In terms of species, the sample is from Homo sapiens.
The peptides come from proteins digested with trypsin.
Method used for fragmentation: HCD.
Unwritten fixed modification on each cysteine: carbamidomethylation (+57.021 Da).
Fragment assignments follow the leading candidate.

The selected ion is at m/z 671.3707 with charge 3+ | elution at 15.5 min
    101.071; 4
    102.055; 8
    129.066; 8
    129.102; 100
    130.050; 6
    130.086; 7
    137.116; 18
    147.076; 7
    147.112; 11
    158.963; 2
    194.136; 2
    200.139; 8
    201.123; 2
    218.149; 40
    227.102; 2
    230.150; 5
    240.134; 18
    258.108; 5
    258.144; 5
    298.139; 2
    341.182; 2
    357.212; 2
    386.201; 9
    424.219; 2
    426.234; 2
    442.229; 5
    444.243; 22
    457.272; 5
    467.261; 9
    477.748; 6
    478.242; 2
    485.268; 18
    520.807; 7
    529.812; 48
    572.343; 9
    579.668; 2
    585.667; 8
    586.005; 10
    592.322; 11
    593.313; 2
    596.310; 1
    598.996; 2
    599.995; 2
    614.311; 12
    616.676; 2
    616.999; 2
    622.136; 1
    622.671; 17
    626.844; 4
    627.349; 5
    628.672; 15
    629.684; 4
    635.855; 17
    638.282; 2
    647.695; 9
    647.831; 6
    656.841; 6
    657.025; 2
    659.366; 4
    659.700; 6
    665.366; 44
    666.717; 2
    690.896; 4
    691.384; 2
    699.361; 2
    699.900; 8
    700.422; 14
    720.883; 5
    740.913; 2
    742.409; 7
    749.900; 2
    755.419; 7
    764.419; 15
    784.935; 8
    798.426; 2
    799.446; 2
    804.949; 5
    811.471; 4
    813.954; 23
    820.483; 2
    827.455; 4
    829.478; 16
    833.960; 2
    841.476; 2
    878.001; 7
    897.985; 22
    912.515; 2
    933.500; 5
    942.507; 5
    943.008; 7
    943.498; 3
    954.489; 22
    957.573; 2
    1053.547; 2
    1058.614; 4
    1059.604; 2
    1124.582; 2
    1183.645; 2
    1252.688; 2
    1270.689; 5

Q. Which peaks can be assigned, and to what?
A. 147.112 y_1 +K; 218.149 y_2 +A; 444.243 y_4 +PE; 572.343 y_5 +K; 700.422 y_6 +K; 829.478 y_7 +E; 957.573 y_8 +K; 1058.614 y_9 +T; 529.812 y_9++; 1270.689 y_11 +PD; 635.855 y_11++; 699.900 y_12++ +K; 764.419 y_13++ +E; 813.954 y_14++ +V; 878.001 y_15++ +K; 585.667 y_15+++; 647.695 y_17+++ +GE; 129.066 b_2 +AG; 258.108 b_3 +E; 386.201 b_4 +K; 485.268 b_5 +V; 614.311 b_6 +E; 742.409 b_7 +K; 954.489 b_9 +PD; 477.748 b_9++; 1183.645 b_11 +TK; 592.322 b_11++; 656.841 b_12++ +E; 720.883 b_13++ +K; 784.935 b_14++ +K; 897.985 b_16++ +PE; 933.500 b_17++ +A; 129.102 y_1-H2O; 130.086 y_1-NH3; 200.139 y_2-H2O; 201.123 y_2-NH3; 426.234 y_4-H2O; 811.471 y_7-H2O; 520.807 y_9-H2O++; 1252.688 y_11-H2O; 626.844 y_11-H2O++; 627.349 y_11-NH3++; 690.896 y_12-H2O++; 691.384 y_12-NH3++; 755.419 y_13-H2O++; 804.949 y_14-H2O++; 467.261 b_5-H2O; 596.310 b_6-H2O; 647.831 b_12-H2O++; 101.071 a_2; 665.366 prec-H2O+++; 227.102 int PE; 230.150 int TK; 240.134 int EK-H2O; 258.144 int EK; 298.139 int PEA; 341.182 int KPD; 357.212 int EKV; 442.229 int KPDT; 699.361 int PDTKEK; 102.055 imm E; 586.005 y_15+++ isotope

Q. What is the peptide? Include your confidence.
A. {"AGEKVEKPDTKEKKPEAK": "very high, 99%"}